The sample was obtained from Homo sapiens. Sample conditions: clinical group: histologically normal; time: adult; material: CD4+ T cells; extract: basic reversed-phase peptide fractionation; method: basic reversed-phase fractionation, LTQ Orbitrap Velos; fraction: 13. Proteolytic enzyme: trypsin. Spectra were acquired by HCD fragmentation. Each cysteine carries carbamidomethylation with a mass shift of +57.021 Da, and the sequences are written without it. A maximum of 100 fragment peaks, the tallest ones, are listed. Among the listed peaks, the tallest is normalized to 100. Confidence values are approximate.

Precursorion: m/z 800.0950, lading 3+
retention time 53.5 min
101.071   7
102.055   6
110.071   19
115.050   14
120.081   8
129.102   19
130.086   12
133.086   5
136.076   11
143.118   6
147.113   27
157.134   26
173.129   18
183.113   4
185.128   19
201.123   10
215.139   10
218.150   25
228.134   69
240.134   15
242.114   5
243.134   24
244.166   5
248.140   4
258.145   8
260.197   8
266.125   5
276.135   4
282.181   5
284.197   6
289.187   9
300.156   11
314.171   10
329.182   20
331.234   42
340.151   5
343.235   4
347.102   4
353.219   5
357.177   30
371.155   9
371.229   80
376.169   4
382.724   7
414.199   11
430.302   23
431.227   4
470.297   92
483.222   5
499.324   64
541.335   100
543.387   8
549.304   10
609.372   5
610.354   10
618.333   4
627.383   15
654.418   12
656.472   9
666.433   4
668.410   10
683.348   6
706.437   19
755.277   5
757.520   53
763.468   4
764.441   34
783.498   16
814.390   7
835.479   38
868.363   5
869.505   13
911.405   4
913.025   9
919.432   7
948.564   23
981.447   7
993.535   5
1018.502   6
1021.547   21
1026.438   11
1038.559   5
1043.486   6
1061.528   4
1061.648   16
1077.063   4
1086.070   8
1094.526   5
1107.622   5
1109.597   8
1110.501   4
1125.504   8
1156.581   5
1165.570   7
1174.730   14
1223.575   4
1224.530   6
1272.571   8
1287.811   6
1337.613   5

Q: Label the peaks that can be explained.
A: y1 at 147.113 | y2 at 218.150 | y3 at 289.187 | y5 at 499.324 | y6 at 627.383 | y7 at 764.441 | y7++ at 382.724 | y8 at 835.479 | y9 at 948.564 | y10 at 1061.648 | y11 at 1174.730 | y12 at 1287.811 | y14++ at 763.468 | y16++ at 869.505 | y17++ at 913.025 | y19++ at 1021.547 | y20++ at 1086.070 | b1 at 115.050 | b2 at 228.134 | b3 at 357.177 | b4 at 414.199 | b11 at 1224.530 | b12 at 1337.613 | y1-H2O at 129.102 | y1-NH3 at 130.086 | y2-NH3 at 201.123 | y6-NH3 at 610.354 | y20-H2O++ at 1077.063 | a3 at 329.182 | int. PLA at 282.181 | int. LEG at 300.156 | int. EGC at 347.102 | int. PLAA at 353.219 | imm(Q) at 101.071 | imm(E) at 102.055 | imm(H) at 110.071

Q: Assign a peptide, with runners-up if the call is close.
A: [Carbamyl]-ALEGCSPDHTIILLAHQPLAAK
Assignment confidence: 0.99

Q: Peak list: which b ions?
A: b1, b2, b3, b4, b11 and b12.